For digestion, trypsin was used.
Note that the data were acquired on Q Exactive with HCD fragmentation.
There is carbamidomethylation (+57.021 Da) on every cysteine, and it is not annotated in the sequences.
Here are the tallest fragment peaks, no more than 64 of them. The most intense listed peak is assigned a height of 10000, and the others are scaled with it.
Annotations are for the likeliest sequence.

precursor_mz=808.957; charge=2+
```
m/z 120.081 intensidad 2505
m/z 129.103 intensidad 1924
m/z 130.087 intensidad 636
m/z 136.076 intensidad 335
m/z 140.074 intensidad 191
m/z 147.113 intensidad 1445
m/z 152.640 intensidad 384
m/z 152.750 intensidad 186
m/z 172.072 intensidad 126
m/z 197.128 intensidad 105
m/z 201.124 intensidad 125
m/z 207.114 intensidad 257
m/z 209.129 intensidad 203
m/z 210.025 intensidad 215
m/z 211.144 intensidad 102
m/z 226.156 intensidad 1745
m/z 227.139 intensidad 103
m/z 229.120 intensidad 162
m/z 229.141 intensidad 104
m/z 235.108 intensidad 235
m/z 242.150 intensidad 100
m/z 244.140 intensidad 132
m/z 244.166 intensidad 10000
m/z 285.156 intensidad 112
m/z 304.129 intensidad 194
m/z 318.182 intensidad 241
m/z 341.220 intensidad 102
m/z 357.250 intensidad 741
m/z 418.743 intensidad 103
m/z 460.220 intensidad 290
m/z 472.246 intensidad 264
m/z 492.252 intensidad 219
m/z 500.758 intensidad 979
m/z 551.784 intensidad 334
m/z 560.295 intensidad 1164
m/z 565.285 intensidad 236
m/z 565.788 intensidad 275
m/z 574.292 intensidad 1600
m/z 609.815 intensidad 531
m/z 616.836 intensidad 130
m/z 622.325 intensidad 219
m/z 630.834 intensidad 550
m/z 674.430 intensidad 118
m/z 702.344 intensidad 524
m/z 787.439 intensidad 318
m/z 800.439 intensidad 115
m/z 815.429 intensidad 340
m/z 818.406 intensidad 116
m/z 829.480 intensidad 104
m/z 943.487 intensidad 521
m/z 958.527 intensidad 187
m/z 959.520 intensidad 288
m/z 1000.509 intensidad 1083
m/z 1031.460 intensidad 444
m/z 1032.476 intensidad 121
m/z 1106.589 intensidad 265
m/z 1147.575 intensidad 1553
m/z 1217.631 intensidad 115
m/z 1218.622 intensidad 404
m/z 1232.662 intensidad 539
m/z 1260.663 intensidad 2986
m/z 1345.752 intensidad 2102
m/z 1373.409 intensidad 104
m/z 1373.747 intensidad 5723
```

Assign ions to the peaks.
120.08 -> immonium F, 129.10 -> y1-H2O, 130.09 -> y1-NH3, 147.11 -> y1, 201.12 -> internal DI-CO, 211.14 -> internal IP, 226.16 -> y2-H2O, 227.14 -> y2-NH3, 229.12 -> internal DI, 242.15 -> internal LQ, 244.14 -> internal SR, 244.17 -> y2, 318.18 -> internal GFL, 357.25 -> y3, 460.22 -> b4, 472.25 -> b8²⁺, 500.76 -> b9²⁺, 565.29 -> b10-H2O²⁺, 565.79 -> b10-H2O²⁺ M+1, 574.29 -> b10²⁺, 622.33 -> b11-NH3²⁺, 630.83 -> b11²⁺, 674.43 -> y6, 702.34 -> b6, 800.44 -> parent-NH3²⁺, 815.43 -> b7, 943.49 -> b8, 1000.51 -> b9, 1147.58 -> b10, 1232.66 -> a11, 1260.66 -> b11, 1345.75 -> a12, 1373.75 -> b12

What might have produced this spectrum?
TSRDIELQGFLIPK
Conf.: 99%

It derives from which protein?
Cytochrome P450 (Cyp2d22, Q9JKY7), residues 381 to 394.